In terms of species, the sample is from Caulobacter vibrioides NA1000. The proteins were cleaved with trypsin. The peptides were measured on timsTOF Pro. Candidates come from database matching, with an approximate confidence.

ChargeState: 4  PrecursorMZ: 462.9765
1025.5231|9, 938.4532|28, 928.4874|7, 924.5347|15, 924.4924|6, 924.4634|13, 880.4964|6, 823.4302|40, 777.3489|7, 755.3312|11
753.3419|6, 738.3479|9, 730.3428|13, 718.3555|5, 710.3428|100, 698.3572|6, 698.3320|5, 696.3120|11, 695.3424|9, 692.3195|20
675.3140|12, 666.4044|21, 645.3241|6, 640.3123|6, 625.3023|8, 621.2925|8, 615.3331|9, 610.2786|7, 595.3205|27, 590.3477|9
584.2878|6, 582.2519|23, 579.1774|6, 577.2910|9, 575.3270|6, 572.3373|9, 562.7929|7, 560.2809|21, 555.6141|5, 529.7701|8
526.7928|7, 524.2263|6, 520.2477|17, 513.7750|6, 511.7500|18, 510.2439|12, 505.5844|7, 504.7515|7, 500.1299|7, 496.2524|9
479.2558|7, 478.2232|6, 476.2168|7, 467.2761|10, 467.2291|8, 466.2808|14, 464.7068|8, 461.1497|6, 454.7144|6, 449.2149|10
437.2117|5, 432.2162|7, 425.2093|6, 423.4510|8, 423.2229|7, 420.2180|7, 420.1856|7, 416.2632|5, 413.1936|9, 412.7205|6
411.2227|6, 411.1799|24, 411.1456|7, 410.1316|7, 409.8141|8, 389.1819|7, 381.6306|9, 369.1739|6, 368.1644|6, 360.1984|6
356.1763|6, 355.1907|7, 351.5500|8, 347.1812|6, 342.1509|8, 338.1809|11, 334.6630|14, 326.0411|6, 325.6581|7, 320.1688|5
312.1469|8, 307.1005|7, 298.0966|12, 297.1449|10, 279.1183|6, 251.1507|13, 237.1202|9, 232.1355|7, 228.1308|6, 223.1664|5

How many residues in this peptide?
16 residues.

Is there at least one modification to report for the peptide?
Yes. On the peptide: carbamidomethylation on C5.

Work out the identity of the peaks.
y_3 +YRK 466.2808, y_4 +E 595.3205, y_5 +D 710.3428, y_6 +L 823.4302, y_7 +T 924.4924, y_8 +T 1025.5231, y_10++ +GA 577.2910, b_4 437.2117, b_6 +C[+57.0215]V 696.3120, b_7 +G 753.3419, b_13++ 692.3195, y_8-NH3++ 504.7515, y_12-NH3++ 698.3320, b_7-H2O++ 368.1644, internal-LHC[+57.0215] 411.1799, internal-EYR 449.2149

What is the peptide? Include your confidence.
1) GELHC[+57.0215]VGATTLDEYRK: high

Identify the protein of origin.
Chaperone protein ClpB (clpB, Q9A9T4), residues 306 to 321.

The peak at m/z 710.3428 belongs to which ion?
Ion: y_5. m/z: 710.3428. Corresponds to the last 5 residues (DEYRK), charge 1+.

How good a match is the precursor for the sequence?
The expected m/z is 462.9782, making the error -3.6 ppm.

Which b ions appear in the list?
b4, b6, b7 and b13.